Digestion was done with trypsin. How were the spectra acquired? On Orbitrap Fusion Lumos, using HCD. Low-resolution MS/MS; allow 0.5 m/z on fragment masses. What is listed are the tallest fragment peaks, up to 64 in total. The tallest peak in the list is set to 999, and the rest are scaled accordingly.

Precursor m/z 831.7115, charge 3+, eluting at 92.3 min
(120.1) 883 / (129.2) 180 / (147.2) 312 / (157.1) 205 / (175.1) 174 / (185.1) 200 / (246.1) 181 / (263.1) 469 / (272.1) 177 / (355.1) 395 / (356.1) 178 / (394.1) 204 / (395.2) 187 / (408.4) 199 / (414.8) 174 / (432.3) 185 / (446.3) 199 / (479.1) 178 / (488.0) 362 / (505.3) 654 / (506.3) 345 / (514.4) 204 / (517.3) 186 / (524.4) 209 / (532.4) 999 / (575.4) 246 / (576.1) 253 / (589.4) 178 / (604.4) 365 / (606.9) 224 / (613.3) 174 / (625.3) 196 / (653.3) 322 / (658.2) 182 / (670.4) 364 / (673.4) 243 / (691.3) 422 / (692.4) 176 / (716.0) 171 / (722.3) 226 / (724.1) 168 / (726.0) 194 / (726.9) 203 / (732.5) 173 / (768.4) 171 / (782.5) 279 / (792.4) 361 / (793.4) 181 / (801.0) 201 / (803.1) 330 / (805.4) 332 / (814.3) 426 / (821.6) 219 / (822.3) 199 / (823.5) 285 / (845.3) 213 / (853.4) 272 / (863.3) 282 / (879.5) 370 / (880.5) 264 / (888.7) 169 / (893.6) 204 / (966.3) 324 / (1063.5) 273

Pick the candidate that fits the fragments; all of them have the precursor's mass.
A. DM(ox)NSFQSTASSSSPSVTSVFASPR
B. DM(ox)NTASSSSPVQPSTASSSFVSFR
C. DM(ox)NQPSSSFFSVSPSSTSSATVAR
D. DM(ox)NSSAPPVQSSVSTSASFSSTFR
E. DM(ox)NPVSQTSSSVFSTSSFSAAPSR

Option C.

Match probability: 0.99
Explained peaks: 532.4 -> y11^2, 120.1 -> imm. F, 505.3 -> b4, 263.1 -> b2, 691.3 -> y7, 879.5 -> y9, 604.4 -> y6, 792.4 -> y8, 966.3 -> y10, 863.3 -> b8, 1063.5 -> y11, 880.5 -> y9+i, 576.1 -> y12^2, 673.4 -> y7-H2O, 845.3 -> b8-H2O, 157.1 -> y1-H2O, 446.3 -> y4, 625.3 -> y13^2, 517.3 -> y5, 246.1 -> y2, 793.4 -> y8+i, 692.4 -> y7+i, 175.1 -> y1, 716.0 -> b13^2